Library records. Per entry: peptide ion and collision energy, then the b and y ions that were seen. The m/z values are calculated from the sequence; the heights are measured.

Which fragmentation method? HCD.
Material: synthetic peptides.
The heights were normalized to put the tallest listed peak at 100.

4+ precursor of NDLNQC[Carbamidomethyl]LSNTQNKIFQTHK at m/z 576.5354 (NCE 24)
(147.1128; 11) <y1>
(230.0771; 22) <b2>
(343.1612; 9) <b3>
(415.5630; 6) <y10+++>
(482.5880; 5) <y12+++>
(508.2878; 7) <y8++>
(513.2780; 5) <y4>
(573.6263; 21) <y14+++>
(585.2627; 9) <b5>
(616.3124; 13) <y15+++>
(622.8409; 15) <y10++>
(654.3268; 31) <y16+++>
(660.3464; 8) <y5>
(679.8624; 32) <y11++>
(692.0215; 9) <y17+++>
(723.3784; 100) <y12++>
(730.3638; 16) <y18+++>
(745.2933; 16) <b6>
(779.9205; 34) <y13++>
(859.9358; 12) <y14++>

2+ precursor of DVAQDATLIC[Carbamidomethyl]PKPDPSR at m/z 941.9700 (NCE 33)
(175.1190; 10) <y1>
(215.1026; 21) <b2>
(286.1397; 10) <b3>
(359.2037; 100) <y3>
(529.2253; 6) <b5>
(535.2766; 2) <y9++>
(571.2834; 23) <y5>
(600.2624; 4) <b6>
(642.3425; 6) <y11++>
(677.8610; 7) <y12++>
(701.3101; 6) <b7>
(735.3745; 3) <y13++>
(796.4312; 32) <y7>
(799.4037; 3) <y14++>
(814.3941; 3) <b8>
(834.9223; 11) <y15++>
(956.4619; 44) <y8>
(1069.5459; 24) <y9>
(1182.6300; 17) <y10>
(1283.6776; 16) <y11>
(1354.7147; 6) <y12>
(1469.7417; 14) <y13>
(1524.7363; 12) <b14>
(1597.8003; 4) <y14>

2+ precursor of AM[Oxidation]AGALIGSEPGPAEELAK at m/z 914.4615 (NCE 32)
(147.1128; 21) <y1>
(219.0798; 27) <b2>
(290.1169; 10) <b3>
(347.1384; 18) <b4>
(418.1755; 21) <b5>
(531.2595; 37) <b6>
(589.3192; 8) <y5>
(757.4091; 23) <y7>
(814.4305; 9) <y8>
(911.4833; 100) <y9>
(1040.5259; 12) <y10>
(1127.5579; 13) <y11>
(1184.5793; 77) <y12>
(1297.6635; 40) <y13>
(1410.7474; 10) <y14>

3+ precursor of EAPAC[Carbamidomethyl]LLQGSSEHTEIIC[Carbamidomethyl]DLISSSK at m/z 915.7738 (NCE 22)
(201.0870; 17) <b2>
(298.1397; 3) <b3>
(321.1768; 4) <y3>
(369.1768; 4) <b4>
(408.2089; 15) <y4>
(511.7630; 3) <y9++>
(521.2930; 3) <y5>
(529.2075; 5) <b5>
(642.2916; 18) <b6>
(683.3502; 6) <y12++>
(751.8796; 15) <y13++>
(755.3756; 13) <b7>
(859.9169; 13) <y15++>
(862.4014; 5) <b16++>
(883.4342; 17) <b8>
(903.4329; 14) <y16++>
(909.4346; 20) <y8>
(931.9437; 100) <y17++>
(995.9730; 76) <y18++>
(1022.5187; 21) <y9>
(1052.5150; 93) <y19++>
(1109.0570; 40) <y20++>
(1135.6028; 5) <y10>
(1189.0724; 31) <y21++>
(1224.5909; 17) <y22++>
(1264.6454; 6) <y11>
(1273.1173; 47) <y23++>

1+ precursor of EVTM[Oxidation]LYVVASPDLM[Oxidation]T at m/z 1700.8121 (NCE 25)
(477.2014; 2) <b4>
(590.2854; 9) <b5>
(592.2647; 58) <y5>
(679.2967; 59) <y6>
(750.3339; 35) <y7>
(753.3488; 25) <b6>
(849.4022; 54) <y8>
(852.4172; 56) <b7>
(948.4706; 22) <y9>
(951.4856; 75) <b8>
(1022.5227; 79) <b9>
(1109.5547; 100) <b10>
(1111.5339; 11) <y10>
(1206.6075; 3) <b11>
(1224.6180; 3) <y11>
(1321.6344; 3) <b12>
(1371.6534; 3) <y12>
(1434.7185; 14) <b13>
(1472.7012; 4) <y13>
(1581.7539; 14) <b14>

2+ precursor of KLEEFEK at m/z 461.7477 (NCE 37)
(147.1128; 100) <y1>
(242.1863; 13) <b2>
(276.1554; 58) <y2>
(371.2289; 10) <b3>
(423.2238; 89) <y3>
(500.2715; 15) <b4>
(552.2664; 46) <y4>
(647.3399; 10) <b5>
(681.3090; 75) <y5>
(776.3825; 10) <b6>
(794.3931; 94) <y6>

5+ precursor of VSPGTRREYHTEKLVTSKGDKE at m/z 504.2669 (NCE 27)
(148.0604; 80) <y1>
(187.1077; 100) <b2>
(276.1554; 24) <y2>
(288.6530; 16) <y5++>
(332.1690; 16) <y6++>
(368.8802; 11) <y10+++>
(382.6929; 20) <y7++>
(428.8863; 15) <b11+++>
(432.2271; 27) <y8++>
(442.2408; 20) <b8++>
(445.5769; 68) <y12+++>
(448.2038; 88) <y4>
(471.9005; 23) <b12+++>
(488.7691; 38) <y9++>
(514.5988; 20) <b13+++>
(545.6177; 7) <y14+++>
(552.2935; 39) <b14+++>
(552.8166; 51) <y10++>
(576.2988; 27) <y5>
(585.3163; 23) <b15+++>
(592.3020; 92) <b10++>
(598.3307; 79) <b6>
(618.9989; 10) <b16+++>
(648.0095; 24) <b17+++>
(663.3308; 26) <y6>
(667.8618; 14) <y12++>
(707.3471; 21) <b12++>
(764.3785; 38) <y7>
(771.3946; 16) <b13++>
(827.9366; 8) <b14++>
(863.4469; 8) <y8>

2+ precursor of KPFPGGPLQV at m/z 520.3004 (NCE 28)
(118.0863; 41) <y1>
(226.1550; 19) <b2>
(246.1448; 21) <y2>
(341.1896; 39) <b7++>
(373.2234; 27) <b3>
(397.7316; 20) <b8++>
(461.7609; 20) <b9++>
(584.3191; 52) <b6>
(667.3774; 12) <y7>
(794.4559; 100) <b8>
(922.5145; 26) <b9>